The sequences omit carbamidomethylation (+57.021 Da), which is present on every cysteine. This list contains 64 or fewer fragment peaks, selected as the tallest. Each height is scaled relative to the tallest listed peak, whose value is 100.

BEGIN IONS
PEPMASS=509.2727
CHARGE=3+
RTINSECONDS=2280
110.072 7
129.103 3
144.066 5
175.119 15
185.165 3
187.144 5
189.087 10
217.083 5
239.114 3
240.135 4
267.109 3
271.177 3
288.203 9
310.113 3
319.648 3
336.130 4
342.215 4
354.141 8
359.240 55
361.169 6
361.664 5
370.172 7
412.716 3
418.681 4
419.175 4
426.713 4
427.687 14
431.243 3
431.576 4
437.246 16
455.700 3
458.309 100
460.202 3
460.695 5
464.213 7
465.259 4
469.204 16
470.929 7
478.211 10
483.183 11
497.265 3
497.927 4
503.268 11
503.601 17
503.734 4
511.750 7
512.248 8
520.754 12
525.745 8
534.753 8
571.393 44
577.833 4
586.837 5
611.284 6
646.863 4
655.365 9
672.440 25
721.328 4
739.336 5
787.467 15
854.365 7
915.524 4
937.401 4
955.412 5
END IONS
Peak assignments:
ion	m/z
y1	175.119
y2	288.203
y3	359.240
y4	458.309
y5	571.393
y6	672.440
y7	787.467
y8	915.524
y10^2+	586.837
y11^2+	655.365
y11^3+	437.246
y12^3+	470.929
b2	217.083
b3	354.141
b4	483.183
b5	611.284
b6	739.336
b6^2+	370.172
b7	854.365
b7^2+	427.687
b8	955.412
b8^2+	478.211
b9^2+	534.753
y2-NH3	271.177
y3-NH3	342.215
y10-H2O^2+	577.833
b3-H2O	336.130
b6-H2O	721.328
b6-H2O^2+	361.169
b7-H2O^2+	418.681
b7-NH3^2+	419.175
b8-H2O	937.401
b8-H2O^2+	469.204
b9-H2O^2+	525.745
a2	189.087
precursor-H2O^3+	503.268
int(TH)	239.114
int(HE)	267.109
immonium H	110.072
precursor-H2O^3+ M+1	503.601
Suggested sequence: DTHEKQDTLVALR [99%]
Modified residues: none | Calculated mass: 1524.7896 Da | Matched intensity: 82% | Source protein: RUN and FYVE domain-containing protein 1 (RUFY1, Q96T51) | Position in protein: 441-453 | Species: Homo sapiens | Neutral mass: 1524.796 Da

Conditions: Derived from Homo sapiens. enzyme=trypsin. MS2 fragmentation method: HCD.